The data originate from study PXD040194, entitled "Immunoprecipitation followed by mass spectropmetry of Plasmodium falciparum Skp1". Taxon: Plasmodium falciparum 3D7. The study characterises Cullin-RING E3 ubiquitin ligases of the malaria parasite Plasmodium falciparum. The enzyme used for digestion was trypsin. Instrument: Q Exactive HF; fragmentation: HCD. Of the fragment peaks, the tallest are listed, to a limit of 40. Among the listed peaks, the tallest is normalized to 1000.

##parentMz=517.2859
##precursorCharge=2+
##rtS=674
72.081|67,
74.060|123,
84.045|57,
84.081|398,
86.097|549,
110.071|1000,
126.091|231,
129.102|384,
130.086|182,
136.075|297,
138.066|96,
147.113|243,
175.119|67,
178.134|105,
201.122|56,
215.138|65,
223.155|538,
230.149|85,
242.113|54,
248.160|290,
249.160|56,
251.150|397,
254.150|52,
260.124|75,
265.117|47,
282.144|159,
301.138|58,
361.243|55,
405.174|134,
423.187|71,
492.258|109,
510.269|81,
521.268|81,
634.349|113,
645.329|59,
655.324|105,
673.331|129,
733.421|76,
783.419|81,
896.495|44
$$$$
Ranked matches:
1. HLSATYITK (very strong, 99%)
Mods: none; Formula: C47H76N12O14; Calculated monoisotopic mass: 1032.5604 Da; Intensity explained: 79%; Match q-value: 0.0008; Protein: Aminopeptidase N (M1AAP, O96935); Organism: Plasmodium falciparum; Measured neutral mass: 1032.557 Da
Peak labels: imm. T (74.060); imm. K-NH3 (84.081); imm. L/I (86.097); imm. H (110.071); y1-H2O (129.102); y1-NH3 (130.086); imm. Y (136.075); y1 (147.113); int(LS) (201.122); int(IT) (215.138); a2 (223.155); y2-H2O (230.149); int(SAT-H2O) (242.113); y2 (248.160); b2 (251.150); int(SAT) (260.124); int(TY) (265.117); y3 (361.243); int(SATY) (423.187); b5-H2O (492.258); b5 (510.269); b6-H2O (655.324); b6 (673.331); y7 (783.419); y8 (896.495)